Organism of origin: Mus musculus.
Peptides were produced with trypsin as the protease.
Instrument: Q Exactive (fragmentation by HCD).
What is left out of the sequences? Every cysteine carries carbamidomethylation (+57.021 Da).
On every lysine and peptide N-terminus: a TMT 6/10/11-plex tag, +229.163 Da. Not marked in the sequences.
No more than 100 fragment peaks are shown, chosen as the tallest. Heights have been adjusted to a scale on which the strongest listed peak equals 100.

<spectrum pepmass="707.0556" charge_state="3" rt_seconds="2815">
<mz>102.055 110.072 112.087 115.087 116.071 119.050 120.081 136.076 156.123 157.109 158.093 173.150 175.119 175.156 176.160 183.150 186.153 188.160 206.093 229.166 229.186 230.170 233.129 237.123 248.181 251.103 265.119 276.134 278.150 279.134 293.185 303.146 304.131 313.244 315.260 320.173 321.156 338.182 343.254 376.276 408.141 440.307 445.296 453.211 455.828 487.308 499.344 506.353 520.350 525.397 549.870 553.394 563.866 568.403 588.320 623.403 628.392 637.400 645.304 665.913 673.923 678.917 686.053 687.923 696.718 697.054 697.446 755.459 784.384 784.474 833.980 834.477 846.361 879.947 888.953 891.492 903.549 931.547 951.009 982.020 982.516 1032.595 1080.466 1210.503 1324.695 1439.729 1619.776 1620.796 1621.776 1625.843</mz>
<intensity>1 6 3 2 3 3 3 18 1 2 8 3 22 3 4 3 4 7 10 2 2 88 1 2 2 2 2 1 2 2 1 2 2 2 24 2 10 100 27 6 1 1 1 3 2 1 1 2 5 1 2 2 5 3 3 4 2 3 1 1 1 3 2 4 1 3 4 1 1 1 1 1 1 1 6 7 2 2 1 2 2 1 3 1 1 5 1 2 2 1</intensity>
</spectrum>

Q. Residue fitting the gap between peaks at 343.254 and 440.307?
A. The residue mass of proline (P) is 97.053, which matches the gap of 97.053.

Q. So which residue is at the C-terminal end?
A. R, that is, arginine.

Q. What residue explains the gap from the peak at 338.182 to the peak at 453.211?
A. Delta = 115.029; match: aspartate (D) (residue mass 115.027).

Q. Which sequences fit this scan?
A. LPLKESFTYEDYR
Match probability: 99%

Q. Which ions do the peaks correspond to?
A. 102.055 = E immonium; 112.087 = R-NH3 immonium; 120.081 = F immonium; 136.076 = Y immonium; 157.109 = y1-H2O; 158.093 = y1-NH3; 175.119 = y1; 230.170 = tag ion; 237.123 = int. TY-CO; 265.119 = int. TY; 315.260 = a1; 320.173 = y2-H2O; 321.156 = y2-NH3; 338.182 = y2; 343.254 = b1; 408.141 = int. YED; 440.307 = b2; 453.211 = y3; 455.828 = b4^2+; 487.308 = int. KE; 520.350 = b5^2+; 525.397 = a3; 553.394 = b3; 563.866 = b6^2+; 568.403 = int. PLK; 628.392 = b7-H2O^2+; 637.400 = b7^2+; 678.917 = b8-H2O^2+; 687.923 = b8^2+; 697.446 = int. PLKE; 784.474 = int. PLKES; 833.980 = b10^2+; 834.477 = b10^2+ 13C; 846.361 = y6; 879.947 = y12-H2O^2+; 888.953 = y12^2+; 891.492 = b11^2+; 931.547 = int. PLKESF; 1080.466 = y8

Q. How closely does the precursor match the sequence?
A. The calculated m/z comes out at 707.0540, for an error of +2.2 ppm.

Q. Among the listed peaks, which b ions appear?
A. b1, b2, b3, b4, b5, b6, b7, b8, b10 and b11.

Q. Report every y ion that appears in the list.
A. y1, y2, y3, y6, y8 and y12.

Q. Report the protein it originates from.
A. Actin-histidine N-methyltransferase (Setd3, Q91WC0), residues 233 to 245.